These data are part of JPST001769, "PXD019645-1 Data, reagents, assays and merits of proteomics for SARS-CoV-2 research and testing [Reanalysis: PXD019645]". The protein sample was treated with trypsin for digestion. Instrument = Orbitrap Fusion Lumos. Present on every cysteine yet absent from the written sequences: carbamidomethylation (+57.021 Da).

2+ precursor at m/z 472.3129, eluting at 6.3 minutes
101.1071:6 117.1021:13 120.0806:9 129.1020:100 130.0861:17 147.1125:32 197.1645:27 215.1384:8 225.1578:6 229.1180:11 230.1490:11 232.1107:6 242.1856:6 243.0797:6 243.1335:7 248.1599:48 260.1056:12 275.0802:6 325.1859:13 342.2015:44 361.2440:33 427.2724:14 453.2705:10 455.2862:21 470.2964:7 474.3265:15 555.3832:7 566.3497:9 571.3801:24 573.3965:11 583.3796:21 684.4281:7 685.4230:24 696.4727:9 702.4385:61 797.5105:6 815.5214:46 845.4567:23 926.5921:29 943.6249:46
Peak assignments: 147.1125 -> y1; 361.2440 -> y3; 474.3265 -> y4; 573.3965 -> y5; 702.4385 -> y6; 242.1856 -> b2; 470.2964 -> b4; 583.3796 -> b5; 684.4281 -> b6; 797.5105 -> b7; 129.1020 -> y1-H2O; 130.0861 -> y1-NH3; 555.3832 -> y5-H2O; 225.1578 -> b2-NH3; 453.2705 -> b4-NH3; 566.3497 -> b5-NH3; 342.2015 -> internal EVL; 101.1071 -> immonium K
Rank 1: LKEVLTIK [85%]; or LKLIDLTK [10%]
Mods: none
Mass error: -0.1 ppm
Explained intensity: 49%
Backbone bonds with an ion: 6 of 7
Neutral mass: 942.611 Da
Order not fixed by the main ion series: L1-K2